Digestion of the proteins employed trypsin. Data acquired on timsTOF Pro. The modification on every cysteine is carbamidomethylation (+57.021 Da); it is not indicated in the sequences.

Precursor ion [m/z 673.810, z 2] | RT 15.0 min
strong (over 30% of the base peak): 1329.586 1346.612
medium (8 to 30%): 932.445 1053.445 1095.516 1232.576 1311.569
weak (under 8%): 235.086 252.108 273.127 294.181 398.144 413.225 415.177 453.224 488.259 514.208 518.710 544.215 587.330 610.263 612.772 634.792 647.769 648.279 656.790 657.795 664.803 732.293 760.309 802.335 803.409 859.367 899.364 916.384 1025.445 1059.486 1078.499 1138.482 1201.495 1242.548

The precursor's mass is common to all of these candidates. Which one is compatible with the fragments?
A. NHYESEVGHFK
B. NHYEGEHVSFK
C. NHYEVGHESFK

NHYESEVGHFK, option A. b and y ions matched: 13 for A, 9 for B and 9 for C.

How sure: 99%
Peaks accounted for: 235.086 [b2-NH3], 252.108 [b2], 294.181 [y2], 398.144 [b3-NH3], 415.177 [b3], 488.259 [y4], 518.710 [b9-NH3++], 544.215 [b4], 587.330 [y5], 664.803 [prec-H2O++], 803.409 [y7], 859.367 [b7], 899.364 [b8-NH3], 916.384 [b8], 932.445 [y8], 1025.445 [a9], 1053.445 [b9], 1078.499 [y9-NH3], 1095.516 [y9], 1232.576 [y10], 1346.612 [prec]